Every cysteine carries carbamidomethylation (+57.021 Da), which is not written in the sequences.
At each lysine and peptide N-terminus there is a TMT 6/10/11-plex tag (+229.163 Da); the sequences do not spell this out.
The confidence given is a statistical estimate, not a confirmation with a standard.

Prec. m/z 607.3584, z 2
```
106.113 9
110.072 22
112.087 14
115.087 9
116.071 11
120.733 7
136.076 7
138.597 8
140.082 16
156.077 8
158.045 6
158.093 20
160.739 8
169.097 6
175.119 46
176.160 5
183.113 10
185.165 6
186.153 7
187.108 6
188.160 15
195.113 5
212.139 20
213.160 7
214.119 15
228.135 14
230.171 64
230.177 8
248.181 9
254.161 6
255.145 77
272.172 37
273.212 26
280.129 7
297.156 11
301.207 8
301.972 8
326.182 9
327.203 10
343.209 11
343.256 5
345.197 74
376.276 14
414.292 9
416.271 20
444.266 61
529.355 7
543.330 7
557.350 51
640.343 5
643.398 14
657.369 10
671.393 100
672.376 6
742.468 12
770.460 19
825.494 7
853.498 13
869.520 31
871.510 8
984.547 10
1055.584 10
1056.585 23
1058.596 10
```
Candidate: DVLNVTAPR, probability 0.99
Modified residues: only the fixed ones; Theoretical neutral mass: 1212.7029 Da; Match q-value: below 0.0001; Protein match: Probable glutamine--tRNA ligase (GlnRS, Q9Y105); Residues whose order the peaks leave open: none
Peak annotations: {"112.087": "imm(R-NH3)", "158.093": "y1-NH3", "169.097": "int. AP", "175.119": "y1", "185.165": "int. VL-CO", "213.160": "int. VL", "214.119": "y4-NH3^2", "228.135": "int. LN", "230.171": "intact tag", "254.161": "y2-H2O", "255.145": "y2-NH3", "272.172": "y2", "326.182": "y3-NH3", "327.203": "int. VLN", "343.209": "y3", "345.197": "b1", "416.271": "a2", "444.266": "b2", "529.355": "a3", "543.330": "y5", "557.350": "b3", "640.343": "y6-NH3", "643.398": "a4", "657.369": "y6", "671.393": "b4", "742.468": "a5", "770.460": "b5", "853.498": "b6-H2O", "869.520": "y8", "871.510": "b6"}

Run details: The sample was taken from Drosophila melanogaster. Digest: trypsin. Spectra were acquired by HCD fragmentation.